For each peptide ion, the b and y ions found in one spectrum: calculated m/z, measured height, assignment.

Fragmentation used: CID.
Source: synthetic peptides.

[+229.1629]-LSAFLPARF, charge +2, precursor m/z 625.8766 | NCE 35
322.187 2 <y(2)+>
343.254 31 <b(1)+>
393.224 1 <y(3)+>
430.286 18 <b(2)+>
490.277 24 <y(4)+>
501.323 19 <b(3)+>
543.337 70 <b(8)++>
603.361 15 <y(5)+>
648.392 53 <b(4)+>
750.430 20 <y(6)+>
761.476 100 <b(5)+>
821.467 19 <y(7)+>
858.529 2 <b(6)+>
908.499 69 <y(8)+>
929.566 14 <b(7)+>

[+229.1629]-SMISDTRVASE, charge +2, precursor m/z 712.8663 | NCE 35
317.202 2 <b(1)+>
448.243 5 <b(2)+>
510.771 5 <b(7)++>
560.305 2 <b(8)++>
561.299 8 <y(5)+>
595.824 3 <b(9)++>
639.340 6 <b(10)++>
648.359 13 <b(4)+>
662.347 100 <y(6)+>
763.386 97 <b(5)+>
777.374 1 <y(7)+>
864.406 5 <y(8)+>
977.490 3 <y(9)+>
1108.530 3 <y(10)+>

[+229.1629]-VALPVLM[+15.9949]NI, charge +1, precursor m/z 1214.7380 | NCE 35
393.180 4 <y(3)+>
400.276 30 <b(2)+>
506.264 5 <y(4)+>
513.360 100 <b(3)+>
610.413 10 <b(4)+>
702.385 89 <y(6)+>
709.481 67 <b(5)+>
815.470 21 <y(7)+>
822.565 92 <b(6)+>
886.507 12 <y(8)+>
969.600 52 <b(7)+>
1083.643 40 <b(8)+>

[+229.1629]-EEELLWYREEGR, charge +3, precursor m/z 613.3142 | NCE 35
175.119 2 <y(1)+>
232.140 38 <y(2)+>
359.213 9 <b(1)+>
361.183 19 <y(3)+>
405.199 2 <y(6)++>
488.255 18 <b(2)+>
490.226 17 <y(4)+>
498.238 7 <y(7)++>
554.780 6 <y(8)++>
617.298 16 <b(3)+>
674.859 15 <b(8)++>
675.844 24 <y(10)++>
730.382 39 <b(4)+>
739.380 49 <b(9)++>
740.365 27 <y(11)++>
803.901 100 <b(10)++>
809.390 3 <y(6)+>
832.412 32 <b(11)++>
843.466 55 <b(5)+>
995.469 1 <y(7)+>
1029.545 8 <b(6)+>
1192.609 2 <b(7)+>

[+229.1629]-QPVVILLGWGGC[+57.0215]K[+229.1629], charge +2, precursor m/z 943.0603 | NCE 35
358.229 46 <b(1)+>
376.276 13 <y(1)+>
455.282 4 <b(2)+>
536.306 5 <y(2)+>
554.350 20 <b(3)+>
593.328 13 <y(3)+>
650.349 39 <y(4)+>
653.418 43 <b(4)+>
715.923 1 <y(11)++>
764.450 2 <y(12)++>
766.502 44 <b(5)+>
836.429 28 <y(5)+>
879.586 51 <b(6)+>
893.450 98 <y(6)+>
992.671 42 <b(7)+>
1006.534 44 <y(7)+>
1049.692 22 <b(8)+>
1119.618 48 <y(8)+>
1232.702 41 <y(9)+>
1235.771 8 <b(9)+>
1292.793 6 <b(10)+>
1331.771 17 <y(10)+>
1349.814 2 <b(11)+>
1430.839 3 <y(11)+>
1509.845 7 <b(12)+>
1527.892 100 <y(12)+>

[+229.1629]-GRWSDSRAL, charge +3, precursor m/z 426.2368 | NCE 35
132.102 2 <y(1)+>
180.124 4 <y(3)++>
203.139 3 <y(2)+>
222.150 11 <b(2)++>
287.192 3 <b(1)+>
315.190 4 <b(3)++>
324.669 2 <y(6)++>
359.240 40 <y(3)+>
416.219 100 <b(5)++>
443.293 2 <b(2)+>
446.272 73 <y(4)+>
459.735 7 <b(6)++>
495.759 1 <y(8)++>
537.786 2 <b(7)++>
561.299 36 <y(5)+>
573.304 4 <b(8)++>
648.331 8 <y(6)+>
834.410 4 <y(7)+>

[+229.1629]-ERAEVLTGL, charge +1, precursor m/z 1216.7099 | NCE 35
359.213 4 <b(1)+>
515.314 18 <b(2)+>
586.351 11 <b(3)+>
715.394 54 <b(4)+>
814.462 21 <b(5)+>
858.504 100 <y(8)+>
927.546 17 <b(6)+>
1028.594 11 <b(7)+>
1085.615 36 <b(8)+>

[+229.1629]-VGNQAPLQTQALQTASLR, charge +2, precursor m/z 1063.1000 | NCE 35
329.239 4 <b(1)+>
375.235 1 <y(3)+>
386.260 3 <b(2)+>
446.272 2 <y(4)+>
500.303 13 <b(3)+>
547.320 6 <y(5)+>
628.362 51 <b(4)+>
675.378 8 <y(6)+>
699.399 56 <b(5)+>
788.462 9 <y(7)+>
796.451 3 <b(6)+>
859.500 8 <y(8)+>
898.984 2 <y(17)++>
909.536 10 <b(7)+>
987.558 8 <y(9)+>
1037.594 14 <b(8)+>
1088.606 17 <y(10)+>
1138.642 5 <b(9)+>
1216.664 9 <y(11)+>
1266.700 9 <b(10)+>
1329.749 3 <y(12)+>
1337.737 12 <b(11)+>
1426.801 100 <y(13)+>
1450.822 8 <b(12)+>
1497.838 28 <y(14)+>
1578.880 6 <b(13)+>
1625.897 7 <y(15)+>
1679.928 4 <b(14)+>
1739.940 2 <y(16)+>
1750.965 4 <b(15)+>
1796.961 17 <y(17)+>
1837.997 2 <b(16)+>
1951.081 3 <b(17)+>

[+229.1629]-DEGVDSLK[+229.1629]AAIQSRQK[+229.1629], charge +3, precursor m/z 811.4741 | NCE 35
345.197 39 <b(1)+>
374.237 1 <y(4)++>
376.276 13 <y(1)+>
438.267 2 <y(5)++>
474.240 9 <b(2)+>
494.809 1 <y(6)++>
504.334 6 <y(2)+>
530.327 2 <y(7)++>
531.261 4 <b(3)+>
565.846 2 <y(8)++>
630.330 7 <b(4)+>
651.869 6 <b(8)++>
660.435 4 <y(3)+>
687.387 13 <b(9)++>
722.906 11 <b(10)++>
744.475 12 <y(9)++>
745.357 63 <b(5)+>
747.467 12 <y(4)+>
779.448 100 <b(11)++>
801.017 6 <y(10)++>
832.389 3 <b(6)+>
843.477 11 <b(12)++>
844.533 61 <y(11)++>
875.526 7 <y(5)+>
886.993 2 <b(13)++>
902.046 9 <y(12)++>
945.473 2 <b(7)+>
951.580 5 <y(13)++>
965.044 6 <b(14)++>
980.091 27 <y(14)++>
988.610 7 <y(6)+>
1029.073 5 <b(15)++>
1044.613 25 <y(15)++>
1059.647 10 <y(7)+>
1130.684 27 <y(8)+>
1302.731 2 <b(8)+>
1373.768 2 <b(9)+>

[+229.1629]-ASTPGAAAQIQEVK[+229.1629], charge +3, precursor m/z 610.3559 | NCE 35
301.207 8 <b(1)+>
302.697 1 <y(3)++>
366.726 3 <y(4)++>
376.276 100 <y(1)+>
388.239 3 <b(2)+>
423.268 12 <y(5)++>
475.344 61 <y(2)+>
487.298 5 <y(6)++>
489.287 27 <b(3)+>
522.816 9 <y(7)++>
558.335 4 <y(8)++>
586.340 28 <b(4)+>
593.853 34 <y(9)++>
643.361 12 <b(5)+>
670.890 12 <y(11)++>
714.398 26 <b(6)+>
721.414 5 <y(12)++>
732.445 51 <y(4)+>
764.930 20 <y(13)++>
785.435 12 <b(7)+>
845.529 14 <y(5)+>
856.473 11 <b(8)+>
973.588 5 <y(6)+>
984.531 20 <b(9)+>
1044.625 3 <y(7)+>
1097.615 11 <b(10)+>

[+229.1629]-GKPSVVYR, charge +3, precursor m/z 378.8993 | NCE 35
175.119 1 <y(1)+>
208.147 1 <b(2)++>
300.189 4 <b(4)++>
338.182 2 <y(2)+>
349.724 17 <b(5)++>
360.706 100 <y(6)++>
399.258 3 <b(6)++>
415.287 47 <b(2)+>
437.251 9 <y(3)+>
480.789 1 <b(7)++>
536.319 4 <y(4)+>
623.351 2 <y(5)+>

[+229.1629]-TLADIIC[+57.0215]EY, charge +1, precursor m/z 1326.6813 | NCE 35
444.302 7 <b(2)+>
515.339 10 <b(3)+>
630.366 100 <b(4)+>
743.450 60 <b(5)+>
812.349 1 <y(6)+>
856.534 62 <b(6)+>
1016.565 27 <b(7)+>
1145.607 66 <b(8)+>

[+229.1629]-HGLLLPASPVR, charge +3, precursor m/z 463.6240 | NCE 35
269.171 1 <b(3)++>
313.685 97 <y(6)++>
325.713 32 <b(4)++>
370.227 12 <y(7)++>
371.240 3 <y(3)+>
382.255 100 <b(5)++>
430.781 5 <b(6)++>
458.272 6 <y(4)+>
509.816 3 <b(8)++>
529.309 4 <y(5)+>
537.335 4 <b(3)+>
626.362 77 <y(6)+>
650.419 22 <b(4)+>
739.446 2 <y(7)+>
763.503 33 <b(5)+>

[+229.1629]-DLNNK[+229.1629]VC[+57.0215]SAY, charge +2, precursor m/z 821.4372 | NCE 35
345.197 23 <b(1)+>
458.281 7 <b(2)+>
478.757 2 <y(6)++>
500.181 3 <y(4)+>
522.316 27 <b(5)++>
535.779 1 <y(7)++>
572.324 53 <b(3)+>
592.800 1 <y(8)++>
599.249 3 <y(5)+>
649.342 7 <y(9)++>
651.866 55 <b(7)++>
686.367 28 <b(4)+>
695.382 69 <b(8)++>
730.900 100 <b(9)++>
956.507 10 <y(6)+>
1043.625 10 <b(5)+>
1070.550 7 <y(7)+>
1142.693 11 <b(6)+>
1184.593 11 <y(8)+>
1297.677 21 <y(9)+>
1302.724 1 <b(7)+>